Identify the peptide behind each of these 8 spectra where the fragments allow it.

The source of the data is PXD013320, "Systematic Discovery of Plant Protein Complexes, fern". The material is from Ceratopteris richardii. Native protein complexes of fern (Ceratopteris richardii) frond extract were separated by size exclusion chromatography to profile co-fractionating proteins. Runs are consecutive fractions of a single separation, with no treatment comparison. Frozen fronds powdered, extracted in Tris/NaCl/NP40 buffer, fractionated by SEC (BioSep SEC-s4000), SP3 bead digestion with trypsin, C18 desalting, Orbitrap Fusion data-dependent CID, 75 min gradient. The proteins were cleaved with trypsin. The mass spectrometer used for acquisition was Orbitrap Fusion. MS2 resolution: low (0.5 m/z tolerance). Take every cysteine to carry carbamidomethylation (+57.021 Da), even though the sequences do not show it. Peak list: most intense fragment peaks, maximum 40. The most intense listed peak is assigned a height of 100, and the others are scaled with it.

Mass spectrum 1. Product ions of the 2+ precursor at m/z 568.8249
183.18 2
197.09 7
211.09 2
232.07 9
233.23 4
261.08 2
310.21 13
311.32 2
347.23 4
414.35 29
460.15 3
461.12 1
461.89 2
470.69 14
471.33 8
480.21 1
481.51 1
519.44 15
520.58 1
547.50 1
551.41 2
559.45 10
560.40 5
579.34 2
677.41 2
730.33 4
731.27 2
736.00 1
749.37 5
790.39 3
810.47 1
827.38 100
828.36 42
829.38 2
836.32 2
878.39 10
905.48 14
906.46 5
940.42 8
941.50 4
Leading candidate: VPIPGNVLN[Deamidated]GR
Confidence in the match: confident
Ions assigned:
m/z 827.38: y8
m/z 828.36: y8 isotope
m/z 414.35: y8++
m/z 519.44: y10++
m/z 905.48: b9
m/z 470.69: y9++
m/z 310.21: b3
m/z 232.07: y2
m/z 940.42: y9
m/z 197.09: b2
m/z 906.46: b9 isotope
m/z 347.23: y3
m/z 730.33: y7
m/z 941.50: y9 isotope
m/z 460.15: y4
m/z 790.39: b8
m/z 731.27: y7 isotope

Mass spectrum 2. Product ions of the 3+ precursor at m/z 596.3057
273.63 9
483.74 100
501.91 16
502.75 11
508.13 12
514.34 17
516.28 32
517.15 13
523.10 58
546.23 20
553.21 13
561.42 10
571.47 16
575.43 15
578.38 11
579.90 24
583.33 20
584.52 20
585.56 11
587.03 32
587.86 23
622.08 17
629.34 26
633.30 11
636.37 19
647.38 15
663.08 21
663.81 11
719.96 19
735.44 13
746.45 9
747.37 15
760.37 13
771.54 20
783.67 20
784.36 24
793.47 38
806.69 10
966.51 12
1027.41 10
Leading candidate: YGPPKPEEEMIDLIR
Confidence in the match: fairly confident
Ions assigned:
m/z 523.10: y13+++
m/z 516.28: y4
m/z 629.34: y5
m/z 784.36: y13++
m/z 579.90: b10++
m/z 636.37: b11++
m/z 514.34: b9++
m/z 735.44: y12++
m/z 517.15: y4 isotope
m/z 760.37: y6
m/z 1027.41: b9

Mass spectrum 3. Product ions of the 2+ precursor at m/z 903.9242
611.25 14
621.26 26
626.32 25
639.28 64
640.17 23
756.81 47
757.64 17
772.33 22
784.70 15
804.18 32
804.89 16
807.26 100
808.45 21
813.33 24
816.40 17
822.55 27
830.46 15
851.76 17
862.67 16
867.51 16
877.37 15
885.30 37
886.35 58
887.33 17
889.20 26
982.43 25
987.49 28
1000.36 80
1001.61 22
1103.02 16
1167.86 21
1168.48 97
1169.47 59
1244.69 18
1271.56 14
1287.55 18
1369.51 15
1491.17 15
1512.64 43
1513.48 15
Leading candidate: MGTYWPYTPSSQLLY
Confidence in the match: fairly confident
Ions assigned:
m/z 807.26: y7
m/z 1168.48: y10
m/z 1000.36: b8
m/z 639.28: b5
m/z 1169.47: y10 isotope
m/z 1512.64: b13
m/z 621.26: b5-H2O
m/z 982.43: b8-H2O
m/z 640.17: b5 isotope
m/z 808.45: y7 isotope
m/z 1513.48: b13 isotope
m/z 1271.56: b11
m/z 611.25: a5

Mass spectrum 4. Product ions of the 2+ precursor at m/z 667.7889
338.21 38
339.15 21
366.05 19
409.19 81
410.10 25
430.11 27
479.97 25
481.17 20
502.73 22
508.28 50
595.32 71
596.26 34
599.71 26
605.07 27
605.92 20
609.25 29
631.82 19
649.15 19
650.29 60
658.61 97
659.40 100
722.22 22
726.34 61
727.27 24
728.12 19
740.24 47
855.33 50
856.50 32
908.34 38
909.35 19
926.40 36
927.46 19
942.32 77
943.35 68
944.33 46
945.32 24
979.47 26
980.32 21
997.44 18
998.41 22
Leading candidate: GGDYSEMSVAYR
Confidence in the match: confident
Ions assigned:
m/z 658.61: p-H2O++
m/z 409.19: y3
m/z 942.32: y8
m/z 595.32: y5
m/z 726.34: y6
m/z 855.33: y7
m/z 508.28: y4
m/z 740.24: b7
m/z 338.21: y2
m/z 908.34: b9-H2O
m/z 926.40: b9
m/z 596.26: y5 isotope
m/z 856.50: y7 isotope
m/z 609.25: b6
m/z 410.10: y3 isotope
m/z 727.27: y6 isotope
m/z 722.22: b7-H2O
m/z 909.35: b9-H2O isotope
m/z 927.46: b9 isotope
m/z 997.44: b10

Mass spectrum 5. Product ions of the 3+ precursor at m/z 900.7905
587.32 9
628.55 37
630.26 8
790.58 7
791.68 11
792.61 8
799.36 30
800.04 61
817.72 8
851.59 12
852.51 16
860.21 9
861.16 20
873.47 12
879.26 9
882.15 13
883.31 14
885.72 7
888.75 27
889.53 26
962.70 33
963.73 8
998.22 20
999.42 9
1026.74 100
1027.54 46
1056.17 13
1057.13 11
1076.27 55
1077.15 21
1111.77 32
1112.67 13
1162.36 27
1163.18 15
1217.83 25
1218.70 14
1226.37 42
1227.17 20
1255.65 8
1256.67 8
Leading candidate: TM[Oxidation]QTAVGAFGGPEHTQADALLPLMVK at M+1
Confidence in the match: fairly confident
Ions assigned:
m/z 1026.74: y20++
m/z 1076.27: y21++
m/z 1226.37: y24++
m/z 962.70: y18++
m/z 1111.77: y22++
m/z 1162.36: y23++ or b23++
m/z 998.22: y19++
m/z 587.32: y5
m/z 630.26: b6-H2O

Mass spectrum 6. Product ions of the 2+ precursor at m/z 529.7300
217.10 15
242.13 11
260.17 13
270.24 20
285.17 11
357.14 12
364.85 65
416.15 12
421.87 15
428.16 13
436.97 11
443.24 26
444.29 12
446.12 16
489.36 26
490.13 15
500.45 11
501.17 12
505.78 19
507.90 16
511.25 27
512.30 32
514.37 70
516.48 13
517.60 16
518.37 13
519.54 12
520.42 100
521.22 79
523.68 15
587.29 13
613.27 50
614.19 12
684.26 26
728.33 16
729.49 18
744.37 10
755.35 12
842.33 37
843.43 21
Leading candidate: SESAAGDWVH
Confidence in the match: leaning
Ions assigned:
m/z 520.42: p-H2O++
m/z 613.27: y5
m/z 842.33: y8
m/z 684.26: y6
m/z 843.43: y8 isotope
m/z 446.12: b5
m/z 217.10: b2
m/z 421.87: y8++
m/z 428.16: b5-H2O
m/z 357.14: b4-H2O
m/z 755.35: y7
m/z 614.19: y5 isotope

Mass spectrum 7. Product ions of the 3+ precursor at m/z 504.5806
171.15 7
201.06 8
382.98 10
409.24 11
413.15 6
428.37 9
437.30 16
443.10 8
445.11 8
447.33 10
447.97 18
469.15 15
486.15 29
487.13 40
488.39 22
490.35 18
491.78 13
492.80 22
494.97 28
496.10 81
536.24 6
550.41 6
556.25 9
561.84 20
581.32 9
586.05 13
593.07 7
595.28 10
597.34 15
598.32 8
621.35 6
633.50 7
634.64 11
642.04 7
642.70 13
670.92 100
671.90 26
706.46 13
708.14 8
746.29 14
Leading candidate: VAFAFGWFHTGDR at M+1
Confidence in the match: confident
Ions assigned:
m/z 670.92: y11++
m/z 488.39: y8++
m/z 561.84: y9++
m/z 447.97: y4 or y11+++
m/z 597.34: y10++
m/z 706.46: y12++
m/z 171.15: b2
m/z 536.24: b5

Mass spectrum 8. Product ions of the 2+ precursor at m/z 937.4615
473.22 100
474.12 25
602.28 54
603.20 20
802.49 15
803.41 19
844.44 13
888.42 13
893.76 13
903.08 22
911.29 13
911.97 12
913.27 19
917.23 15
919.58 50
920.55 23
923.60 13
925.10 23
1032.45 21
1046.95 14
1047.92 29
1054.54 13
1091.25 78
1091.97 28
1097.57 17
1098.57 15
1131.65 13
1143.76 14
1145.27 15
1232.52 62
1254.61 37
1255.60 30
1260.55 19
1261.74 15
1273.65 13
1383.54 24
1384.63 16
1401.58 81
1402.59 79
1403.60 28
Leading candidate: SAVADAVEVTESLEPNSR
Confidence in the match: fairly confident
Ions assigned:
m/z 473.22: y4
m/z 1401.58: b14
m/z 1402.59: b14 isotope
m/z 602.28: y5
m/z 1254.61: b13-H2O
m/z 1255.60: b13-H2O isotope
m/z 474.12: y4 isotope
m/z 1383.54: b14-H2O
m/z 1032.45: y9
m/z 603.20: y5 isotope
m/z 1260.55: y11
m/z 1384.63: b14-H2O isotope
m/z 1261.74: y11 isotope
m/z 802.49: y7
m/z 1054.54: b11-H2O
m/z 1131.65: y10